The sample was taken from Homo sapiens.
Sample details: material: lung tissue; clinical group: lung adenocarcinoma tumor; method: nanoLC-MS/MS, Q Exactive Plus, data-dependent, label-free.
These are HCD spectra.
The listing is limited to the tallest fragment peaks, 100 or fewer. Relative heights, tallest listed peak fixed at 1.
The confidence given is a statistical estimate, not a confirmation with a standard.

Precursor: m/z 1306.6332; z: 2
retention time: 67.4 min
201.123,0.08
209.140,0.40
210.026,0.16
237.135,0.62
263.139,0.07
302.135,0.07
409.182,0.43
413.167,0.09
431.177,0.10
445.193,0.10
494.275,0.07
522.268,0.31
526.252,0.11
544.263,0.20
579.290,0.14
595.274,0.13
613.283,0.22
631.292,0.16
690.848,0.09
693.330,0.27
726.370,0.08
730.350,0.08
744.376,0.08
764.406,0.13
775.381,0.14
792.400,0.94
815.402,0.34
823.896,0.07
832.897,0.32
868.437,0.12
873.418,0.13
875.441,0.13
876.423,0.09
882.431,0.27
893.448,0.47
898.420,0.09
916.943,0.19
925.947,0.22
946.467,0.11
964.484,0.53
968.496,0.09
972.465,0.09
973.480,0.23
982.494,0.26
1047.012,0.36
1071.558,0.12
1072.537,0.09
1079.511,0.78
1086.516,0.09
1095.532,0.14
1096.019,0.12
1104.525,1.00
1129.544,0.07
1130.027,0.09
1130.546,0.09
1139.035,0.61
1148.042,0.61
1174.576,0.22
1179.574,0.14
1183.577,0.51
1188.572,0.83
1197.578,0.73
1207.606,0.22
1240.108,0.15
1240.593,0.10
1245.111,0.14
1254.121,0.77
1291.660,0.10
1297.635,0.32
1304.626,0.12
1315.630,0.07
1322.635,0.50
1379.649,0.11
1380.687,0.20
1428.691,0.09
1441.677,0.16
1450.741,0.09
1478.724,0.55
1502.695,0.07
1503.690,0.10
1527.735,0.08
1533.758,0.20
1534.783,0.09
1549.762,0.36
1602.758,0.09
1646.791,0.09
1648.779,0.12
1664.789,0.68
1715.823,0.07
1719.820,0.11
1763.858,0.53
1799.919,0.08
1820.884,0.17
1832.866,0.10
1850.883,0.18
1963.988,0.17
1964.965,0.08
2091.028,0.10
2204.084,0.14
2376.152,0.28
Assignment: HVGDLGNVTADKDGVADVSIEDSVIS (99%)
Formula: C109H178N30O44
Precursor error: -3.6 ppm
Organism: Homo sapiens
Measured neutral mass: 2611.252 Da
Order taken from the database: H1-V2, G3-D4
Fragment assignments: 1104.525 (b(22)^2+) | 792.400 (b(8)) | 1188.572 (y(24)^2+) | 1079.511 (b(11)) | 1254.121 (b(25)^2+) | 1197.578 (b(24)^2+) | 1664.789 (b(17)) | 237.135 (b(2)) | 1139.035 (b(23)-H2O^2+) | 1148.042 (b(23)^2+) | 1478.724 (b(15)) | 964.484 (b(10)) | 1763.858 (b(18)) | 1322.635 (b(13)) | 893.448 (b(9)) | 409.182 (b(4)) | 209.140 (a(2)) | 1047.012 (b(21)^2+) | 1549.762 (b(16)) | 1297.635 (precursor-H2O^2+) | 832.897 (b(17)^2+) | 522.268 (b(5)) | 2376.152 (y(24)) | 882.431 (b(18)^2+) | 693.330 (b(7)) | 982.494 (b(20)^2+) | 973.480 (b(20)-H2O^2+) | 1207.606 (b(12)) | 925.947 (b(19)^2+) | 1533.758 (y(15)) | 916.943 (b(19)-H2O^2+) | 1850.883 (b(19)) | 1820.884 (y(18)) | 1963.988 (b(20)) | 631.292 (y(6)-H2O) | 1245.111 (b(25)-H2O^2+) | 2204.084 (y(22)) | 775.381 (b(16)^2+) | 579.290 (b(6)) | 1179.574 (y(24)-H2O^2+) | 873.418 (b(18)-H2O^2+) | 875.441 (b(9)-H2O) | 764.406 (a(8)) | 1648.779 (y(16)) | 1304.626 (b(13)-H2O) | 1096.019 (b(22)-NH3^2+) | 1379.649 (b(14)) | 1719.820 (y(17)) | 946.467 (b(10)-H2O) | 445.193 (int(SIED)) | 2091.028 (y(21)) | 431.177 (int(EDSV)) | 1832.866 (b(19)-H2O) | 1646.791 (b(17)-H2O) | 876.423 (b(9)-NH3) | 744.376 (y(7)-H2O) | 201.123 (y(2)-H2O) | 823.896 (b(17)-H2O^2+) | 494.275 (a(5)) | 302.135 (int(DVS))